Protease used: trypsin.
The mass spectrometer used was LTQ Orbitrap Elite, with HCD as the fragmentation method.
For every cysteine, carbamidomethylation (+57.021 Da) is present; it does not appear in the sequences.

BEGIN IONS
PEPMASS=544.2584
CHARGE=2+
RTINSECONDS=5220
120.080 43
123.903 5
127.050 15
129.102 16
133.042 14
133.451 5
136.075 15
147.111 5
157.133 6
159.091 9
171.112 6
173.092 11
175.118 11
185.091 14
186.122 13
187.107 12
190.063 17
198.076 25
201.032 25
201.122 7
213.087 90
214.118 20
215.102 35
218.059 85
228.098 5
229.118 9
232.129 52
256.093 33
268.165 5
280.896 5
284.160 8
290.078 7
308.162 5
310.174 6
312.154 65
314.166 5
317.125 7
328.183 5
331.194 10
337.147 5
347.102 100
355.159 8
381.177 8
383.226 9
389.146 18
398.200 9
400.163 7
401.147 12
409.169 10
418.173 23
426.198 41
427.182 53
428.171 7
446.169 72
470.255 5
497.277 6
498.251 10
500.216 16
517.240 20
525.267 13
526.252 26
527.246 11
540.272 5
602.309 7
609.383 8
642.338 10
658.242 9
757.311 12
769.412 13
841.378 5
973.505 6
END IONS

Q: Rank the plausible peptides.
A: GCEVVPDVNV (confidence 0.98)

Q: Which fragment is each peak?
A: y2 +NV = 232.129, y3 +V = 331.194, y6 +VPD = 642.338, b2 +GC = 218.059, b3 +E = 347.102, b4 +V = 446.169, b7 +VPD = 757.311, y2-H2O = 214.118, y2-NH3 = 215.102, y3-NH3 = 314.166, y5-H2O = 525.267, y5-NH3 = 526.252, a2 = 190.063, a4 = 418.173, internal EVV-H2O = 310.174, internal VPD = 312.154, internal EVV = 328.183, internal CEV = 389.146, internal PDVN = 426.198, imm. C(cam) = 133.042

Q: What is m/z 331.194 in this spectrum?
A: The signal at m/z 331.194 corresponds to y3, namely the last 3 residues (VNV), charge 1+.

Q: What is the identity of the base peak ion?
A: m/z 347.102 is identified as b3, representing the first 3 residues (GCE), charge 1+.

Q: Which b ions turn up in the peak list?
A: b2, b3, b4 and b7.

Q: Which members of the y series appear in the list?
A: y2, y3 and y6.